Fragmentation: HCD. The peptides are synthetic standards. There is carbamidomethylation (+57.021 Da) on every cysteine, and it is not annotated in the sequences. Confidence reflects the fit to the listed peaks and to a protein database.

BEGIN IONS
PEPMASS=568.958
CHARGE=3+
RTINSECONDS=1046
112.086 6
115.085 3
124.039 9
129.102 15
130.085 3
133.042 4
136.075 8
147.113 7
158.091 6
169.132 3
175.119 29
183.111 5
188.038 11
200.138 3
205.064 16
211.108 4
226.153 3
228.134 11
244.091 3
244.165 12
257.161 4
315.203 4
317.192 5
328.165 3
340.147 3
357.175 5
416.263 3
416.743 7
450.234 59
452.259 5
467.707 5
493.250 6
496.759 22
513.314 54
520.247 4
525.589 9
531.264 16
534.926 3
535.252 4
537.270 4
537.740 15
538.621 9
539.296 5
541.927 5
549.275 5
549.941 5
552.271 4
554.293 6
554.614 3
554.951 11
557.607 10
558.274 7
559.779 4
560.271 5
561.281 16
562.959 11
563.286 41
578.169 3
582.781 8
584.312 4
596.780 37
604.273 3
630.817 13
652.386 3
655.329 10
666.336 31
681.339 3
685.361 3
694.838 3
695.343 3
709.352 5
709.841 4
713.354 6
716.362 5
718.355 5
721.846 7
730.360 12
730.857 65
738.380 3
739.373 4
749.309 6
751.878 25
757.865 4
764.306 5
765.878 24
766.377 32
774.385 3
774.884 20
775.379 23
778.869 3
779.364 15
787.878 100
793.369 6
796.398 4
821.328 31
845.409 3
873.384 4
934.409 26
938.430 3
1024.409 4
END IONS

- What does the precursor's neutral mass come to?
  Mass (neutral) 1703.852 Da, computed as (m/z − 1.00728) × 3.

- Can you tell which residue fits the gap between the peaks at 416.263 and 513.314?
  The two peaks differ by 97.051; this matches proline (P), residue mass 97.053.

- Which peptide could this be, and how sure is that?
  INEARECYRPVAAR
Assignment confidence: confident, 99%
Other contenders: none found

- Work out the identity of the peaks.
  175.12 is y1; 317.19 is y3; 416.26 is y4; 513.31 is y5; 257.16 is y5^2+; 416.74 is y7^2+; 496.76 is y8^2+; 561.28 is y9^2+; 450.23 is y11^3+; 739.37 is y12^2+; 493.25 is y12^3+; 796.40 is y13^2+; 531.26 is y13^3+; 228.13 is b2; 357.18 is b3; 584.31 is b5; 713.35 is b6; 873.38 is b7; 596.78 is b9^2+; 694.84 is b11^2+; 730.36 is b12^2+; 765.88 is b13^2+; 158.09 is y1-NH3; 652.39 is y6-NH3; 552.27 is y9-H2O^2+; 630.82 is y10-NH3^2+; 666.34 is y11-NH3^2+; 730.86 is y12-NH3^2+; 787.88 is y13-NH3^2+; 211.11 is b2-NH3; 340.15 is b3-NH3; 695.34 is b6-H2O; 721.85 is b12-NH3^2+; 200.14 is a2; 685.36 is a6; 562.96 is parent-H2O^3+; 563.29 is parent-NH3^3+; 244.09 is int NE; 112.09 is imm R-NH3; 133.04 is imm C(cam); 136.08 is imm Y; 766.38 is b13^2+ isotope